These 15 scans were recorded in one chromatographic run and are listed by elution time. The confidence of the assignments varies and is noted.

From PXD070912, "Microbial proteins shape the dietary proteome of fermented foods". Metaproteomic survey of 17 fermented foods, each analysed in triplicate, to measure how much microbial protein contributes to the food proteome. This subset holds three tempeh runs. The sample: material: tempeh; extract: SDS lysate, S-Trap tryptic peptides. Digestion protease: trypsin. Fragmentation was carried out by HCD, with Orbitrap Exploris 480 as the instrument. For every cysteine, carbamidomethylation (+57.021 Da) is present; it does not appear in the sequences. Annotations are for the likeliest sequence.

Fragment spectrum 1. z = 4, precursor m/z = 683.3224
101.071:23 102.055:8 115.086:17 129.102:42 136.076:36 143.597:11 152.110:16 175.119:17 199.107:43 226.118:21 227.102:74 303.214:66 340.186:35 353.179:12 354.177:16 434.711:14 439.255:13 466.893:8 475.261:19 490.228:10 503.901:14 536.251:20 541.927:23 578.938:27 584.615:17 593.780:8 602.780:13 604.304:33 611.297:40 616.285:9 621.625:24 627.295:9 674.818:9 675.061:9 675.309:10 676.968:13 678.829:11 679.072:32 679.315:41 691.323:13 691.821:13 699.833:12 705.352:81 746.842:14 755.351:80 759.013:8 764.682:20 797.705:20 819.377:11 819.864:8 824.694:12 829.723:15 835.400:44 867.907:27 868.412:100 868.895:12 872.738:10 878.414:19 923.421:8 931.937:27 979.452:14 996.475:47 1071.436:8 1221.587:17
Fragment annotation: 175.119 is y1 +R; 1221.587 is y10; 611.297 is y10 2+; 819.377 is y14 2+; 979.452 is b8; 602.780 is y10-NH3 2+; 101.071 is immonium Q; 136.076 is immonium Y
Interpretation: YLINAQM[Oxidation]ENGDFPQQEIMGVFNR
P(correct): 0.55

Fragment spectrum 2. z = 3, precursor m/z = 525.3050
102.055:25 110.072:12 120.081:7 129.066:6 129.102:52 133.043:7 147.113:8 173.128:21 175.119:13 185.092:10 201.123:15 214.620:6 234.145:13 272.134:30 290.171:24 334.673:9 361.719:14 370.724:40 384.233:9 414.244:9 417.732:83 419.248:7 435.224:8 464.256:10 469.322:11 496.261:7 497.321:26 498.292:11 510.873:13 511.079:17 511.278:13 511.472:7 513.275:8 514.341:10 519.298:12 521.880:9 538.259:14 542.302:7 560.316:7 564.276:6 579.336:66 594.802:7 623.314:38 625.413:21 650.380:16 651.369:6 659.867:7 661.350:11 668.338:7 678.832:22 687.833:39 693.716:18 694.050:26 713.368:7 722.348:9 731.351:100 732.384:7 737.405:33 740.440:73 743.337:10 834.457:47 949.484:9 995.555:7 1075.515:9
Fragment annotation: 175.119 is y1 +R; 579.336 is y5; 290.171 is y5 2+; 737.405 is y7 +SA; 834.457 is y8 +P; 417.732 is y8 2+; 949.484 is y9 +D; 384.233 is b4; 497.321 is b5 +I; 625.413 is b6 +K; 740.440 is b7 +D; 370.724 is b7 2+; 419.248 is b8 2+ +P; 995.555 is b10 +SA; 361.719 is b7-H2O 2+; 469.322 is a5; 519.298 is precursor-H2O 3+; 185.092 is internal-PS; 110.072 is immonium H
Interpretation: RGVAIKDPSAPHGLR
P(correct): 0.90
Formula: C68H116N24O19
Intensity explained: 43%
Bonds covered: 7 of 14
Residues whose order the peaks leave open: R1-A4, S9-A10, P11-L14

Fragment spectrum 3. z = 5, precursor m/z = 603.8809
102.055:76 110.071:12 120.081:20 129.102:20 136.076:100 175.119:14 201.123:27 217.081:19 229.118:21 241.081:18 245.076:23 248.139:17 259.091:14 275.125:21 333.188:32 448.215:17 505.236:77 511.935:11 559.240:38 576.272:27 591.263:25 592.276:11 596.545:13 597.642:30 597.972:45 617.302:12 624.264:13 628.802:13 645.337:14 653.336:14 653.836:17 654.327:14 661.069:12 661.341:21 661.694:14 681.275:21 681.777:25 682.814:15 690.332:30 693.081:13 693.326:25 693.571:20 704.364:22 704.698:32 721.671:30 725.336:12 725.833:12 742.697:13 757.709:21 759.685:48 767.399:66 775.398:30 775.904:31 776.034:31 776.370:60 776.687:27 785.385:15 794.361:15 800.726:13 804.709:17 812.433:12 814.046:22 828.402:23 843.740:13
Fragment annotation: 175.119 is y1 +R; 333.188 is y3 +TG; 448.215 is y4 +D; 505.236 is y5 +G; 576.272 is y6 +A; 275.125 is b2 +HH; 591.263 is b6; 690.332 is b7 +V; 721.671 is b20 3+; 759.685 is b22 3+ +GG; 814.046 is b23 3+ +Y; 110.071 is immonium H; 136.076 is immonium Y
Interpretation: HHGTTGVYGIDTDRQQHGTTGGYAGDTGR
P(correct): 0.90
Formula: C124H187N43O46
Intensity explained: 29%
Bonds covered: 10 of 28
Residues whose order the peaks leave open: G3-G6, Y8-T20, T27-G28

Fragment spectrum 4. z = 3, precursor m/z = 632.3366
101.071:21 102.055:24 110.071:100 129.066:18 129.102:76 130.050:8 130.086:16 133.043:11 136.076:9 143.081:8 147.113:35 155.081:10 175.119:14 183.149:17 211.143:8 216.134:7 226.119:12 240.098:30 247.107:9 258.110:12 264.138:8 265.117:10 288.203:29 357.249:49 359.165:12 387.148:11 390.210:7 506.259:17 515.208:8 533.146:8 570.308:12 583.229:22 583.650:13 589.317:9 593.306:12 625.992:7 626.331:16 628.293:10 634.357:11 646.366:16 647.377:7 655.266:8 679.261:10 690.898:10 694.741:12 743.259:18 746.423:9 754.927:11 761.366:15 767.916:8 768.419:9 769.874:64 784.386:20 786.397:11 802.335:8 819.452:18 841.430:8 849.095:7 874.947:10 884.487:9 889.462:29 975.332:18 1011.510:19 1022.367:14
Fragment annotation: 147.113 is y1 +K; 357.249 is y3 +PI; 786.397 is y7; 1011.510 is y9 +PQ; 506.259 is y9 2+; 570.308 is y10 2+ +K; 634.357 is y11 2+ +K; 690.898 is y12 2+ +L; 754.927 is y13 2+ +Q; 819.452 is y14 2+ +E; 589.317 is y15 3+ +Q; 130.050 is b1 +[Acetyl]-S; 258.110 is b2 +Q; 387.148 is b3 +E; 515.208 is b4 +Q; 628.293 is b5 +L; 884.487 is b7 +KK; 769.874 is b13 2+; 874.947 is b15 2+ +PI; 129.102 is y1-H2O; 130.086 is y1-NH3; 746.423 is y13-NH3 2+; 240.098 is b2-H2O; 761.366 is b13-NH3 2+; 102.055 is a1; 626.331 is precursor-H2O 3+; 183.149 is internal-PI-CO; 211.143 is internal-PI; 226.119 is internal-PQ; 655.266 is internal-PQGEQD; 101.071 is immonium Q
Interpretation: [Acetyl]-SQEQLKKPQGEQDPIK
P(correct): 0.99
Formula: C81H135N23O29
Intensity explained: 54%
Bonds covered: 10 of 15
Residues whose order the peaks leave open: P8-Q9, G10-D13, P14-I15

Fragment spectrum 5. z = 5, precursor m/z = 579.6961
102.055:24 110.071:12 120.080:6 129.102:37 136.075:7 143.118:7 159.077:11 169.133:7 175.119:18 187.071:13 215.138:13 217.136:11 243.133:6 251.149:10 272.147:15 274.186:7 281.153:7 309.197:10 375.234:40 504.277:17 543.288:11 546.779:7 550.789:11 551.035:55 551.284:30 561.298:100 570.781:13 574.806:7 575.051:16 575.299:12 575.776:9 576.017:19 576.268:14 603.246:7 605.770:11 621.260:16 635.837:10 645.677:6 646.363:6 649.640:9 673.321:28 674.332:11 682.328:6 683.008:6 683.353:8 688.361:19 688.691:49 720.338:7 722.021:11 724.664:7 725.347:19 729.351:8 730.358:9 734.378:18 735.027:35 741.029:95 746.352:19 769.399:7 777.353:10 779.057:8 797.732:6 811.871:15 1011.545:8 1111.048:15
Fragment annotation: 175.119 is y1 +R; 274.186 is y2 +V; 375.234 is y3 +T; 504.277 is y4 +E; 561.298 is y5 +G; 281.153 is y5 2+; 243.133 is b2 +EL; 1011.545 is b9; 683.353 is b12 2+ +PQE; 722.021 is b19 3+; 1111.048 is b20 2+ +G; 741.029 is b20 3+; 797.732 is b22 3+ +IG; 543.288 is y5-H2O; 272.147 is y5-H2O 2+; 102.055 is a1; 215.138 is a2
Interpretation: ELEAKKPSQPQEAEERPSEGIGETVR
P(correct): 0.90
Formula: C121H200N36O46
Intensity explained: 37%
Bonds covered: 10 of 25
Residues whose order the peaks leave open: E1-L2, E3-Q9, P10-E12, A13-E19

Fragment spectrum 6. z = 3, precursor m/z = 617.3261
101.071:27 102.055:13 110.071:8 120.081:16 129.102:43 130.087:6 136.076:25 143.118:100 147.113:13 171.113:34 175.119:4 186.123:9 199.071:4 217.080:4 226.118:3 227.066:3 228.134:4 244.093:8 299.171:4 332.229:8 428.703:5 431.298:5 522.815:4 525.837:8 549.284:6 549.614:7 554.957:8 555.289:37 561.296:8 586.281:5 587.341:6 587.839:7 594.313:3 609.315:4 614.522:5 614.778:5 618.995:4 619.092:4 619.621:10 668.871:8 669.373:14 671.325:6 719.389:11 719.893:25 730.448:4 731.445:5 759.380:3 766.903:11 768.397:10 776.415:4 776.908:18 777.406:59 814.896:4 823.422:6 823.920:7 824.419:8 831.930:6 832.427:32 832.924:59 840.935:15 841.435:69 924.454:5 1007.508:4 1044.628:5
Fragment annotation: 147.113 is y1 +K; 332.229 is y3 +GK; 431.298 is y4 +V; 730.448 is y7 +EAV; 171.113 is b2 +AV; 299.171 is b3 +Q; 129.102 is y1-H2O; 130.087 is y1-NH3; 143.118 is a2; 101.071 is immonium Q; 102.055 is immonium E; 136.076 is immonium Y
Interpretation: AVQDTYENAKEAVVGKK
P(correct): 0.90
Formula: C80H132N22O28
Intensity explained: 32%
Bonds covered: 6 of 16
Residues whose order the peaks leave open: A1-V2, D4-K10, E11-V13, G15-K16

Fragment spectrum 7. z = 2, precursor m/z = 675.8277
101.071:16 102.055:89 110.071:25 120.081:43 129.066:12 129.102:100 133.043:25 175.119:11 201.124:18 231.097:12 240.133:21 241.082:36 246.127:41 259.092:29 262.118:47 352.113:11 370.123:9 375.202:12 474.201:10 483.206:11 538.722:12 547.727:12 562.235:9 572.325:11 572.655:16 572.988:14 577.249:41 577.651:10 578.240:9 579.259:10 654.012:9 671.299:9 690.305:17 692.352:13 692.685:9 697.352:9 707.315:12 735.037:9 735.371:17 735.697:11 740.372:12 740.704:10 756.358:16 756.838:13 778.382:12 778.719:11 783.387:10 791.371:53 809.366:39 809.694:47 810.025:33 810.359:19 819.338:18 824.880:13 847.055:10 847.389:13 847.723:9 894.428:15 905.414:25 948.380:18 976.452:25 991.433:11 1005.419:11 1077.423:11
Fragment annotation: 791.371 is y7; 905.414 is y8 +N; 976.452 is y9 +A; 262.118 is b2 +FN; 375.202 is b3 +I; 129.102 is y1-H2O; 740.372 is b7-H2O; 101.071 is immonium Q; 120.081 is immonium F; 133.043 is immonium C(cam)
Interpretation: FNIANPTTGCQK
P(correct): 0.90
Formula: C57H91N17O19S
Intensity explained: 28%
Bonds covered: 4 of 11
Residues whose order the peaks leave open: F1-N2, P6-K12

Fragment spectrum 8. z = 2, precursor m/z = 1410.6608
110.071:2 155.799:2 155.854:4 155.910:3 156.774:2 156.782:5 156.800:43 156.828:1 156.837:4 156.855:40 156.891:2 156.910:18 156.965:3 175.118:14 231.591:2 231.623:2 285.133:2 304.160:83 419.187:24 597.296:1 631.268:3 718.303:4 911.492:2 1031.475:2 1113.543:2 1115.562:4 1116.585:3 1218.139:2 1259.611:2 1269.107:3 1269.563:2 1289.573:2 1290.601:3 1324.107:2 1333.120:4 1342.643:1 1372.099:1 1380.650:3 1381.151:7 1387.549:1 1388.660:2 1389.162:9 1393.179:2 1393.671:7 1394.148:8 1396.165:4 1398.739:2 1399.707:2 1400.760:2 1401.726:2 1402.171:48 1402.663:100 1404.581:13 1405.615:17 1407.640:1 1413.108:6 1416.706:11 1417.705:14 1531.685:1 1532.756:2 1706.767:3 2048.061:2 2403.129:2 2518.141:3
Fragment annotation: 175.118 is y1 +R; 304.160 is y2 +E; 419.187 is y3 +D; 631.268 is y5 +PD; 718.303 is y6 +S; 1115.562 is y9 +KLR; 1416.706 is y12 +TAE; 285.133 is b2 +HF; 1289.573 is b11; 2518.141 is y22-H2O; 1333.120 is y23-H2O 2+; 110.071 is immonium H; 1417.705 is y12 isotope
Interpretation: HFLAQSFNTNEDTAEKLRSPDDER
P(correct): 0.90
Formula: C119H182N36O44
Intensity explained: 30%
Bonds covered: 9 of 23
Residues whose order the peaks leave open: H1-F2, L3-E11, T13-E15, K16-R18, P20-D21

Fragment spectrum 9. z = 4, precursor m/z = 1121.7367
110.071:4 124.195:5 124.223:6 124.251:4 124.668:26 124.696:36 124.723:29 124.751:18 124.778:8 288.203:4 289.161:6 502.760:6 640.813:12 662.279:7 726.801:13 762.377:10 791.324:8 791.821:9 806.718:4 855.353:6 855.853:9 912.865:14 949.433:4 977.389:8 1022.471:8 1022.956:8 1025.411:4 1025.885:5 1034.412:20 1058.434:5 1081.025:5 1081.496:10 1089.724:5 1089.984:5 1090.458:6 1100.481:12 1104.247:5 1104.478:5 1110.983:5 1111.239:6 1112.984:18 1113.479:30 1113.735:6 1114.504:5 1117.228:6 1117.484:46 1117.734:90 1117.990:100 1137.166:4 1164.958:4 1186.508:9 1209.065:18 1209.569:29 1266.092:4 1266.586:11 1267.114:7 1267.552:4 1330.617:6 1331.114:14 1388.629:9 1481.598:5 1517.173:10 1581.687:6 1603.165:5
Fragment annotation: 289.161 is y3 +GGR; 502.760 is y9 2+; 640.813 is y11 2+ +FE; 762.377 is y13 2+ +KD; 1022.471 is y17 2+; 1209.065 is y20 2+ +PYI; 1266.092 is y21 2+ +N; 1330.617 is y22 2+ +E; 1058.434 is b8; 1186.508 is b9 +Q; 662.279 is b10 2+ +H; 726.801 is b11 2+ +E; 791.324 is b12 2+ +E; 855.353 is b13 2+ +Q; 912.865 is b14 2+ +D; 977.389 is b15 2+ +E; 1034.412 is b16 2+ +N; 1025.411 is b16-H2O 2+; 1025.885 is b16-NH3 2+; 1117.228 is precursor-H2O 4+; 1117.484 is precursor-NH3 4+; 110.071 is immonium H; 791.821 is b12 2+ isotope; 855.853 is b13 2+ isotope; 1117.734 is precursor-NH3 4+ isotope; 1117.990 is precursor-NH3 4+ 2nd isotope; 1209.569 is y20 2+ isotope; 1266.586 is y21 2+ isotope; 1331.114 is y22 2+ isotope
Interpretation: EREEEQQEQHEEQDENPYIFEEDKDFETRVETEGGR
P(correct): 0.90
Formula: C186H275N53O77
Intensity explained: 60%
Bonds covered: 14 of 35
Residues whose order the peaks leave open: E1-E8, P17-I19, F20-D23, K24-D25, F26-E27, T28-E33, G34-R36

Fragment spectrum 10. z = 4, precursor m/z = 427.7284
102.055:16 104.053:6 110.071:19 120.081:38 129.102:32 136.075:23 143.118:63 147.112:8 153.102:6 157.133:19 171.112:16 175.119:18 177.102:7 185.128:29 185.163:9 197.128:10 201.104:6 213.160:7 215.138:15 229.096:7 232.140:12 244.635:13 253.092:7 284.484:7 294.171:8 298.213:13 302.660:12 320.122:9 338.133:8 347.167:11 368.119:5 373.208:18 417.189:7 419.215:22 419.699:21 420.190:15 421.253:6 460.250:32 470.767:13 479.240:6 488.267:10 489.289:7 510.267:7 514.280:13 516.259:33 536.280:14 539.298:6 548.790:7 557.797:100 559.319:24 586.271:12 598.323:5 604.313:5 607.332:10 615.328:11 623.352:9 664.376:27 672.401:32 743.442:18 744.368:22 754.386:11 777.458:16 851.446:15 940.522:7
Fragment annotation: 147.112 is y1 +K; 373.208 is y3 +PE; 510.267 is y4 +H; 623.352 is y5 +L; 754.386 is y6 +M; 851.446 is y7 +P; 284.484 is y7 3+; 417.189 is b3 +MRE; 516.259 is b4 +V; 615.328 is b5 +V; 744.368 is b6 +E; 129.102 is y1-H2O; 488.267 is a4; 102.055 is immonium E; 104.053 is immonium M; 110.071 is immonium H
Interpretation: MREVVELPMLHPEK
P(correct): 0.99
Formula: C75H126N20O21S2
Intensity explained: 23%
Bonds covered: 10 of 13
Residues whose order the peaks leave open: M1-E3, P12-E13

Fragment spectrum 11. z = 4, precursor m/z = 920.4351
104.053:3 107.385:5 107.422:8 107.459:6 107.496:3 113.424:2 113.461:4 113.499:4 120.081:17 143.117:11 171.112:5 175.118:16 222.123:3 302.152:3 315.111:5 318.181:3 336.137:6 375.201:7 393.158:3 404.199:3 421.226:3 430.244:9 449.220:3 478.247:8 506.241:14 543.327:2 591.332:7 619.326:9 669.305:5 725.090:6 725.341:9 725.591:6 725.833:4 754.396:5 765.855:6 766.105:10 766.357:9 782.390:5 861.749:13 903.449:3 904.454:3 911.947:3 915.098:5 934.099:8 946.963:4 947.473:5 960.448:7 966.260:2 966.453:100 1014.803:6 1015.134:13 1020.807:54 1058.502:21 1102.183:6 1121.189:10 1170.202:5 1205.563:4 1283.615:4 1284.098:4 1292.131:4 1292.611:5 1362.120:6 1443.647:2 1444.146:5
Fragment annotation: 175.118 is y1 +R; 946.963 is y16 2+; 1292.131 is y22 2+; 861.749 is y22 3+; 915.098 is y23 3+ +C; 934.099 is y24 3+ +G; 966.453 is y25 3+ +P; 1020.807 is y26 3+ +Y; 1058.502 is y27 3+ +I; 1102.183 is y28 3+ +M; 1121.189 is y29 3+ +G; 1170.202 is y30 3+ +F; 171.112 is b2 +GI; 318.181 is b3 +F; 375.201 is b4 +G; 506.241 is b5 +M; 619.326 is b6 +I; 782.390 is b7 +Y; 478.247 is y8-H2O 2+; 1283.615 is y22-NH3 2+; 143.117 is a2; 591.332 is a6; 754.396 is a7; 302.152 is internal-GMI; 315.111 is internal-PGC; 336.137 is internal-FGM; 449.220 is internal-IFGM; 104.053 is immonium M; 120.081 is immonium F; 947.473 is y16 2+ isotope
Interpretation: GIFGMIYPGCPSTFEEPQQPQQRGQSSRPQDR
P(correct): 0.90
Formula: C157H240N48O51S2
Intensity explained: 68%
Bonds covered: 11 of 31
Residues whose order the peaks leave open: G1-I2, P11-E16, P17-D31

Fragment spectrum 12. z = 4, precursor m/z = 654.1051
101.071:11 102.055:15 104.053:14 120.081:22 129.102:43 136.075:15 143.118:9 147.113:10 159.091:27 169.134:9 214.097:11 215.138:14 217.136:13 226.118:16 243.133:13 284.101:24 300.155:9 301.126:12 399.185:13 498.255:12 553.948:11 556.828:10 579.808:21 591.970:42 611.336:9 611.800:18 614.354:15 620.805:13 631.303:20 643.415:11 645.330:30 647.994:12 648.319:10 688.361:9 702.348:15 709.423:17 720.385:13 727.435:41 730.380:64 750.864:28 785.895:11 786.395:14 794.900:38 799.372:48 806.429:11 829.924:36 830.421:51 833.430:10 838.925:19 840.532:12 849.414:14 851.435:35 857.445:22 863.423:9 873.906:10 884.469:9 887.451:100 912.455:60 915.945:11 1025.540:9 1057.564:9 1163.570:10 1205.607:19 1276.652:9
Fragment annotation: 147.113 is y1 +K; 631.303 is y6; 702.348 is y7 +A; 849.414 is y8 +F; 1163.570 is y11 +ADK; 1276.652 is y12 +I; 688.361 is y13 2+ +V; 838.925 is y16 2+ +SDV; 887.451 is y17 2+ +P; 591.970 is y17 3+; 614.354 is b6; 727.435 is b7 +L; 840.532 is b8 +L; 129.102 is y1-H2O; 786.395 is y15-H2O 2+; 829.924 is y16-H2O 2+; 830.421 is y16-NH3 2+; 709.423 is b7-H2O; 611.336 is b12-NH3 2+; 102.055 is a1; 300.155 is internal-IAD; 399.185 is internal-PSDV; 498.255 is internal-PSDVV; 120.081 is immonium F
Interpretation: EKGVSLLLPSDVVIADKFAPDANSK
P(correct): 0.90
Formula: C117H193N29O38
Intensity explained: 43%
Bonds covered: 11 of 24
Residues whose order the peaks leave open: E1-L6, S10-V12, A15-K17, P20-S24

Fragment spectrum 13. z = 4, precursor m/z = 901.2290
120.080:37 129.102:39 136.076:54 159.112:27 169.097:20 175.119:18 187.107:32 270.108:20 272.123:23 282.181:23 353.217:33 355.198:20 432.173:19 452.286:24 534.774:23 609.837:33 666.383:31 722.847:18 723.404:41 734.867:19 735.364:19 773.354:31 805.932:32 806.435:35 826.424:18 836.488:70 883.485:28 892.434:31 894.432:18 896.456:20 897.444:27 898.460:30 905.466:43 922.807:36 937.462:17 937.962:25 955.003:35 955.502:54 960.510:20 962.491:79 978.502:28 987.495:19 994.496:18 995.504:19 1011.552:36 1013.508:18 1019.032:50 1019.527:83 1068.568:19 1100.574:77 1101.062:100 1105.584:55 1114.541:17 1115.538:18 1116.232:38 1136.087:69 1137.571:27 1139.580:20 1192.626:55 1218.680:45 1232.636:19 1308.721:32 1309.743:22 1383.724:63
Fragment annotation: 883.485 is y9; 1308.721 is y13; 962.491 is y18 2+; 1019.032 is y19 2+ +L; 1100.574 is y20 2+ +Y; 1136.087 is y21 2+ +A; 1192.626 is y22 2+ +L; 1383.724 is y26 2+; 922.807 is y26 3+; 960.510 is y27 3+ +I; 169.097 is b2 +AP; 282.181 is b3 +I; 353.217 is b4 +A; 452.286 is b5 +V; 723.404 is b8 +GDV; 836.488 is b9 +I; 1105.584 is b12 +PDG; 1218.680 is b13 +I; 1019.527 is b29 3+; 129.102 is y1-H2O; 187.107 is y2-NH3; 896.456 is y17-NH3 2+; 270.108 is internal-PDG; 272.123 is internal-VGD; 136.076 is immonium Y
Interpretation: APIAVGDVIPDGILAYLDEENKPQTVSIHSLAAGK
P(correct): 0.90
Formula: C161H261N41O52
Intensity explained: 50%
Bonds covered: 15 of 34
Residues whose order the peaks leave open: A1-P2, G6-V8, P10-G12, D18-K22, P23-V26, S27-H29, S30-K35

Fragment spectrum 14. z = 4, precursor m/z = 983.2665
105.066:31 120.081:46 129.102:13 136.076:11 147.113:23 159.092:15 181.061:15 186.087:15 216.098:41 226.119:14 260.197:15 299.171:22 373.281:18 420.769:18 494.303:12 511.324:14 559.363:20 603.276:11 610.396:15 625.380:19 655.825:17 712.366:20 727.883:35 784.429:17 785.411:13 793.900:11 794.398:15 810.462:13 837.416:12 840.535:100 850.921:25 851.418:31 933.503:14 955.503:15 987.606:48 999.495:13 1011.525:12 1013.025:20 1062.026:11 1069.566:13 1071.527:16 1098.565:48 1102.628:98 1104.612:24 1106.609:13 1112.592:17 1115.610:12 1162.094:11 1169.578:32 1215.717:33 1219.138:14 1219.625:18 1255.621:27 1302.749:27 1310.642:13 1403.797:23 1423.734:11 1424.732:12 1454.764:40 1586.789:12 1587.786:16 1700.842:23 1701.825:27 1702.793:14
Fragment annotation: 147.113 is y1 +K; 260.197 is y2 +L; 373.281 is y3 +L; 559.363 is y4 +W; 840.535 is y7 +PAL; 420.769 is y7 2+; 987.606 is y8 +F; 494.303 is y8 2+; 1102.628 is y9 +D; 1215.717 is y10 +L; 1302.749 is y11 +S; 1403.797 is y12 +T; 1115.610 is y21 2+; 625.380 is b5; 810.462 is b7 +GQ; 1011.525 is b9 +NS; 1098.565 is b10 +S; 1310.642 is b12 +PD; 655.825 is b12 2+; 1423.734 is b13 +I; 712.366 is b13 2+; 1586.789 is b14 +Y; 793.900 is b14 2+; 1700.842 is b15 +N; 850.921 is b15 2+; 129.102 is y1-H2O; 1106.609 is y21-H2O 2+; 1062.026 is b20-H2O 2+; 1169.578 is b22-NH3 2+; 1219.625 is b23-H2O 2+; 1255.621 is b24-NH3 2+; 186.087 is internal-GQ; 216.098 is internal-AGS; 226.119 is internal-PQ; 299.171 is internal-IGQ; 603.276 is internal-PDIYN; 120.081 is immonium F; 136.076 is immonium Y; 159.092 is immonium W; 794.398 is b14 2+ isotope; 851.418 is b15 2+ isotope; 1424.732 is b13 isotope; 1587.786 is b14 isotope
Interpretation: LRQNIGQNSSPDIYNPQAGSITTATSLDFPALWLLK
P(correct): 0.99
Formula: C176H277N47O55
Intensity explained: 73%
Bonds covered: 18 of 35
Residues whose order the peaks leave open: L1-I5, G6-Q7, N8-S9, P11-D12, P16-A24, P30-L32

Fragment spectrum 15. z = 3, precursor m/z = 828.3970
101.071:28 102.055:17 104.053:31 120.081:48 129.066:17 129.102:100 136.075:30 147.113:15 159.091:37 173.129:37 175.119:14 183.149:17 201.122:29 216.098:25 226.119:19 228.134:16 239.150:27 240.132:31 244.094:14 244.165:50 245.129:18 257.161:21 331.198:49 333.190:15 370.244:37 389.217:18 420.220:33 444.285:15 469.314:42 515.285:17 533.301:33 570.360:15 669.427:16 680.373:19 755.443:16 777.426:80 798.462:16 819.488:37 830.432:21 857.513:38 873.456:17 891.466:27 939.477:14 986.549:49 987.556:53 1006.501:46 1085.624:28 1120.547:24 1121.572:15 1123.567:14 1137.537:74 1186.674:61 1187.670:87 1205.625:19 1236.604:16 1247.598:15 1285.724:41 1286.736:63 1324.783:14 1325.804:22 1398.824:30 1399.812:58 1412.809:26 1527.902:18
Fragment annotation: 175.119 is y1 +R; 333.190 is y3 +AS; 420.220 is y4 +S; 533.301 is y5 +L; 680.373 is y6 +F; 777.426 is y7 +P; 389.217 is y7 2+; 891.466 is y8 +N; 1006.501 is y9 +D; 1137.537 is y10 +M; 1236.604 is y11 +V; 201.122 is b2 +SL; 515.285 is b5 +SQV; 873.456 is b8 +LNM; 1247.598 is b11 +MDQ; 245.129 is y2-NH3; 173.129 is a2; 101.071 is immonium Q; 104.053 is immonium M; 120.081 is immonium F
Interpretation: SLSQVLNMMDQVMDNPFLSASR
P(correct): 0.99
Formula: C104H171N29O35S3
Intensity explained: 31%
Bonds covered: 13 of 21
Residues whose order the peaks leave open: S1-L2, S3-V5, L6-M8, M9-Q11, A20-S21
Another precursor seems to contribute: KQIVTVEGGLSVISPK, 2+, precursor 827.99. Ions: 147.113 is y1; 244.165 is y2; 257.161 is b2; 331.198 is y3; 370.244 is b3; 444.285 is y4; 469.314 is b4; 570.360 is b5; 669.427 is b6; 857.513 is y9; 986.549 is y10; 1085.624 is y11; 1186.674 is y12; 1324.783 is b13; 1398.824 is y14